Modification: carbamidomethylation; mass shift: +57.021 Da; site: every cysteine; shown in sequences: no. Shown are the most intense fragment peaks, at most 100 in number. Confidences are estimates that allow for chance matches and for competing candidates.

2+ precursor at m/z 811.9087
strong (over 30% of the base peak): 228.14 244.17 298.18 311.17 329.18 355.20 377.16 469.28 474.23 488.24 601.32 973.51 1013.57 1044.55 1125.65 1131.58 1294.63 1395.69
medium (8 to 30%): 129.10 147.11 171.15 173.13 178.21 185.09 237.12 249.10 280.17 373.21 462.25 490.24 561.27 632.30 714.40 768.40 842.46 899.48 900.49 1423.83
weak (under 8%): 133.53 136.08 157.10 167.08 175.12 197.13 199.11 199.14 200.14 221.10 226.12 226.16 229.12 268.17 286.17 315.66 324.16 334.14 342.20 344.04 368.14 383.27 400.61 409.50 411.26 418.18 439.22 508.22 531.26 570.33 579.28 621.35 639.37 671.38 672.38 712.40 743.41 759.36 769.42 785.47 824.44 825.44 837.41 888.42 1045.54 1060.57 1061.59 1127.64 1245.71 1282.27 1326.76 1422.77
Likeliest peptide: (+43.01)-AITYSAMQIIDEPK (90%)
Mods: carbamylation on the N-terminus | Precursor mass error: +0.4 ppm | Matched intensity: 56% | Cleavages seen: 12 of 13 | Measured neutral mass: 1621.803 Da | Order taken from the database: A1-I2
Ions assigned: 1131.58 y10+ | 311.17 b3-H2O+ | 244.17 y2+ | 228.14 b2+ | 1294.63 y11+ | 1395.69 y12+ | 474.23 b4-H2O+ | 329.18 b3+ | 973.51 y8+ | 601.32 y5+ | 1044.55 y9+ | 488.24 y4+ | 355.20 y3-H2O+ | 842.46 y7+ | 714.40 y6+ | 632.30 b6-H2O+ | 561.27 b5-H2O+ | 147.11 y1+ | 373.21 y3+ | 129.10 y1-H2O+ | 418.18 int. SAMQ | 136.08 imm(Y) | 200.14 a2+ | 825.44 y7-NH3+ | 824.44 y7-H2O+ | 579.28 b5+ | 226.16 y2-H2O+ | 229.12 int. ID | 342.20 int. IID

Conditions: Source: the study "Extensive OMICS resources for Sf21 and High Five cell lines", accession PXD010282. Species listed for the study: Spodoptera frugiperda and Trichoplusia ni. Recorded for this sample: strain: High Five; material: cells; extract: tryptic peptides, high pH reversed-phase prefractionated; method: MaxQuant Andromeda peak list, HCD FTMS. The proteins were cleaved with trypsin. These are deconvoluted peaks, so an ion of higher charge, the precursor included, can appear at its 1+ m/z.